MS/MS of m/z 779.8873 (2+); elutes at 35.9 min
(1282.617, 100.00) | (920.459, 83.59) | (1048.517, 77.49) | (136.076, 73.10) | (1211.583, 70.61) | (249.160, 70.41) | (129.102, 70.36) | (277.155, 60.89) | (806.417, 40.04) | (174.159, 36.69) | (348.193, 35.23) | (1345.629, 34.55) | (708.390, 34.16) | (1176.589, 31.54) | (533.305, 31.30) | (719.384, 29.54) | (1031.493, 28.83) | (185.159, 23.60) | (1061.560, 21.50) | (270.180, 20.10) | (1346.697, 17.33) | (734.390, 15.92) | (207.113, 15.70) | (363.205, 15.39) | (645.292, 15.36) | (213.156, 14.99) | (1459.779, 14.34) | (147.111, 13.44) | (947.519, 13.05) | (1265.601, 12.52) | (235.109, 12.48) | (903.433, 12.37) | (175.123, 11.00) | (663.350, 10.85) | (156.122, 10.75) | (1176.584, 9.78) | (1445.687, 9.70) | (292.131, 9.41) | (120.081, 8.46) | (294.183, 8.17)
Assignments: 136.076: imm. Y; 207.113: internal-YA-CO; 235.109: internal-YA; 249.160: a2; 277.155: b2; 292.131: internal-YQ; 348.193: b3; 533.305: y5; 719.384: y6; 806.417: y7; 903.433: y8-NH3; 920.459: y8; 1031.493: y9-NH3; 1048.517: y9; 1211.583: y10; 1265.601: b11-H2O; 1282.617: y11; 1445.687: y12
Best hit: IYAYQNSWGLSTR
Conf.: 99%
Not ruled out: none close
PTMs: none; Elemental formula: C71H103N19O21; Precursor error: +1.6 ppm; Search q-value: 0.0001; Stretches of unproven order: G9-R13

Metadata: For digestion, trypsin was used.